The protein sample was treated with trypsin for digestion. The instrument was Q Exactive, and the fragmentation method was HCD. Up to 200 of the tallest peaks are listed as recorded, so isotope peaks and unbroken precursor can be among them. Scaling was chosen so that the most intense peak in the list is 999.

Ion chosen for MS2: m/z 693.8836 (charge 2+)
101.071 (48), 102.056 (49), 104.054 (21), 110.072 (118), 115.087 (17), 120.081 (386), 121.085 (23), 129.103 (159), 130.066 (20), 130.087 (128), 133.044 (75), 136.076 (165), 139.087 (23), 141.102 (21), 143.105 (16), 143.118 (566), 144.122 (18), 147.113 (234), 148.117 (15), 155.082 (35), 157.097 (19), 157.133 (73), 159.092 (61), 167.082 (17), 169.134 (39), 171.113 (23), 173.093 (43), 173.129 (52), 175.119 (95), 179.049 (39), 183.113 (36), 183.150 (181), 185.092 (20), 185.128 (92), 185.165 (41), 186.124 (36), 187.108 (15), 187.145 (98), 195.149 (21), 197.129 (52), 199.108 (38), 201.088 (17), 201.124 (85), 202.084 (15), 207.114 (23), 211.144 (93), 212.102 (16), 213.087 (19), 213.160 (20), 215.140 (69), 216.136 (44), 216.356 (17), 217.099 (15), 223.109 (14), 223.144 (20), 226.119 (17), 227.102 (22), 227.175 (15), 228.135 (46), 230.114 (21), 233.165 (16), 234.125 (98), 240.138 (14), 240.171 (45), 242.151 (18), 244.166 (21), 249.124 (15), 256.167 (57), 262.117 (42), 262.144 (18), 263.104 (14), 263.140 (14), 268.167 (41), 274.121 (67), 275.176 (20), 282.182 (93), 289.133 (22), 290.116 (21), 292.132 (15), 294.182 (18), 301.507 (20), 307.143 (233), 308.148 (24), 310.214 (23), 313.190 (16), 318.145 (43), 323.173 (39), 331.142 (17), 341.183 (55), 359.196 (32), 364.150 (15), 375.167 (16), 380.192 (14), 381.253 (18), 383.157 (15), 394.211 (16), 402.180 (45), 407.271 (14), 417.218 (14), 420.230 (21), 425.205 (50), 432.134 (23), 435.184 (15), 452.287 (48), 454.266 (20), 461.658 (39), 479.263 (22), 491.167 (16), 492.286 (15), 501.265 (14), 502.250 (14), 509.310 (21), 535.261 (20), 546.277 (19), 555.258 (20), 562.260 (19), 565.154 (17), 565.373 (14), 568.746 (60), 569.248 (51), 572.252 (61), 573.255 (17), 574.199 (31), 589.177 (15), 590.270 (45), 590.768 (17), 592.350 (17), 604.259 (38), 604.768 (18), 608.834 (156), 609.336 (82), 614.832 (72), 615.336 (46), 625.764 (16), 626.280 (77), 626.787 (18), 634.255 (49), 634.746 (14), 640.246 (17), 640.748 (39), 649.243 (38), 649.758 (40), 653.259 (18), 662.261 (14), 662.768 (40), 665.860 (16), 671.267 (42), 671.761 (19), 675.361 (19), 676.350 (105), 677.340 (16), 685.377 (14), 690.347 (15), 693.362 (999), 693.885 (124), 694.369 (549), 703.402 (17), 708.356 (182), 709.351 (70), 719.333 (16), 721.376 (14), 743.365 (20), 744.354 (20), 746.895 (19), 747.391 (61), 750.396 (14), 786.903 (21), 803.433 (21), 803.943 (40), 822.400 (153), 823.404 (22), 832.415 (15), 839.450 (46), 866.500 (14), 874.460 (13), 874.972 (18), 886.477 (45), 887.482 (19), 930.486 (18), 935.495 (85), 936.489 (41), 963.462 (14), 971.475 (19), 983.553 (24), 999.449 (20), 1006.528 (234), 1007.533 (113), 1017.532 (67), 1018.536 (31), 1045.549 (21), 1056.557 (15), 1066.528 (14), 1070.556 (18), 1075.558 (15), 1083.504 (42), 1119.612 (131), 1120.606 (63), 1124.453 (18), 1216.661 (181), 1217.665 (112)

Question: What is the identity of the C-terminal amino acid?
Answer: K, that is, lysine.

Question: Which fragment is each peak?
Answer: 147.113 [y1 +K]; 262.144 [y2 +D]; 425.205 [y3 +Y]; 708.356 [y6 +PSV]; 822.400 [y7 +N]; 935.495 [y8 +I]; 1006.528 [y9 +A]; 1119.612 [y10 +I]; 1216.661 [y11 +P]; 608.834 [y11++]; 171.113 [b1 +[Carbamidomethyl]-L]; 268.167 [b2 +P]; 381.253 [b3 +I]; 452.287 [b4 +A]; 565.373 [b5 +I]; 129.103 [y1-H2O]; 130.087 [y1-NH3]; 690.347 [y6-H2O]; 143.118 [a1]; 240.171 [a2]; 685.377 [prec-NH3++]; 693.885 [prec++]; 282.182 [int(PIA)]; 509.310 [int(PIAIN)]; 136.076 [imm Y]; 144.122 [a1 iso1]; 148.117 [y1 iso1]; 609.336 [y11++ iso1]; 823.404 [y7 iso1]; 1007.533 [y9 iso1]; 1120.606 [y10 iso1]; 1217.665 [y11 iso1]

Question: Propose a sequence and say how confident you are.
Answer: [Carbamidomethyl]-LPIAINPSVYDK - high, 90%

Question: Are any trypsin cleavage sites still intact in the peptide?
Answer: Zero.

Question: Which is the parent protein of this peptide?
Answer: Tubulin--tyrosine ligase-like protein 12 SET-like domain-containing protein (RCJMB04_6f15, Q5F3V1, Gallus gallus), residues 273 to 284; the same sequence is also encoded elsewhere (other genes: 1).